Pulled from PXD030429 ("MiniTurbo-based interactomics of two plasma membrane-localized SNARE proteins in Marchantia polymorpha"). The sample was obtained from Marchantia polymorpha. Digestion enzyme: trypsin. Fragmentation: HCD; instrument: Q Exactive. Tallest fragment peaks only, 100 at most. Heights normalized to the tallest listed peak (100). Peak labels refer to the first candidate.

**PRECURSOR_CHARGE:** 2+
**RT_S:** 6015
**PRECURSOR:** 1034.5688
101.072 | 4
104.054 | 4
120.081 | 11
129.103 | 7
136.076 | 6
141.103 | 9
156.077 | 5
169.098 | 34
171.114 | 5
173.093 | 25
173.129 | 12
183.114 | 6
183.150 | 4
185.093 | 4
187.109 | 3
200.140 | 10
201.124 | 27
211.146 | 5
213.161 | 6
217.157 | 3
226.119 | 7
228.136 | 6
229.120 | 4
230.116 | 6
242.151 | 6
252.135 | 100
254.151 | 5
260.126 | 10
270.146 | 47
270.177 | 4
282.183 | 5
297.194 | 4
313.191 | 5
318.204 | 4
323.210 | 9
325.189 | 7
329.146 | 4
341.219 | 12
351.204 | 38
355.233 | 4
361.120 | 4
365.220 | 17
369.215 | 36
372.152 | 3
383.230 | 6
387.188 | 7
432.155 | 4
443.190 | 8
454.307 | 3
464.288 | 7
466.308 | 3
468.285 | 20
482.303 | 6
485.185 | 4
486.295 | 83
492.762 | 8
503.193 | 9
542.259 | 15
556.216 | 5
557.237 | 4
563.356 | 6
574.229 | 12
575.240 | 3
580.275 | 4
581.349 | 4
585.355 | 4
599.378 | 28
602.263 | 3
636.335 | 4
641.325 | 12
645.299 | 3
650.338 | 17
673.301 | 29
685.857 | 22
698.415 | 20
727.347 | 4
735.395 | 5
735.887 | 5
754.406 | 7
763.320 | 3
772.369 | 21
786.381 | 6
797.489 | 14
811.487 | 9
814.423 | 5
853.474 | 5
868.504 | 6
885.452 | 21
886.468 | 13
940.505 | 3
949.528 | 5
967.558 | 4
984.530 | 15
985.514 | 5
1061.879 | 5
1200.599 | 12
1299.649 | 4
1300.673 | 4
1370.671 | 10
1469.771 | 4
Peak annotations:
immonium M 104.05
y2 217.16
internal-AAV 242.15
internal-PAT-18 252.14
internal-PAT 270.15
internal-LPA 282.18
y3 318.20
internal-DAAA 329.15
internal-AAVV 341.22
b4 361.12
internal-PATV 369.22
internal-LPAT 383.23
internal-TDVA 387.19
b5 432.16
y5-18 468.29
b6-18 485.19
y5 486.30
b6 503.19
b7-18 556.22
b7 574.23
y6 599.38
b8 673.30
b9 772.37
b10 885.45
b11 984.53
b13 1200.60
b16 1469.77
ID: MGGDAAAVVLVTDVAVLPATVV, very high
Molecular formula: C92H158N22O29S
Monoisotopic mass: 2067.1286 Da
Precursor mass error: -2.7 ppm
Backbone bonds with an ion: 13 of 21
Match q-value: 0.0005
From protein: Anamorsin homolog (Mp_5g14280, A0AAF6BI97)
Precursor neutral mass: 2067.123 Da
Cleavage: one end was not made by the enzyme
Residues the ladder does not order: M1-D4, T12-D13, V14-V16, P18-A19